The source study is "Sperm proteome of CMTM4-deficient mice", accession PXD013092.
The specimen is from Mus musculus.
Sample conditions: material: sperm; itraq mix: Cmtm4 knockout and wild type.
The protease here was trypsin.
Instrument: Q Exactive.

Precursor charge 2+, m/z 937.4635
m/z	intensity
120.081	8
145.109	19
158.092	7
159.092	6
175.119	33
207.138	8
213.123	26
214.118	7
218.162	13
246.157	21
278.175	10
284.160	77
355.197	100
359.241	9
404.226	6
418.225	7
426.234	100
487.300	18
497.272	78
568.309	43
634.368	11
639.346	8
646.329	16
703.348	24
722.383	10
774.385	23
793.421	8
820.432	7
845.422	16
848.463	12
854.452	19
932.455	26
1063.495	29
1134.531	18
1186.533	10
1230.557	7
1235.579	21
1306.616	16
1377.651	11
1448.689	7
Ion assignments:
175.119  y(1)
246.157  y(2)
404.226  y(4)
646.329  y(8)
703.348  y(9)
774.385  y(10)
845.422  y(11)
932.455  y(12)
1063.495  y(13)
1134.531  y(14)
1235.579  y(15)
1306.616  y(16)
1377.651  y(17)
1448.689  y(18)
213.123  b(2)
284.160  b(3)
355.197  b(4)
426.234  b(5)
497.272  b(6)
568.309  b(7)
639.346  b(8)
158.092  y(1)-NH3
722.383  b(9)-H2O
793.421  b(10)-H2O
214.118  int AAA
Assignment: [+42.0106]-AVAAAAAATAMSAAGGGGASAAR
Chance of being right: 0.99
Modifications: acetylation on the N-terminus | Elemental formula: C75H128N26O28S | Share of listed intensity explained: 82% | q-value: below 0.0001 | Stretches of unproven order: A1-V2, G16-A19, S20-A21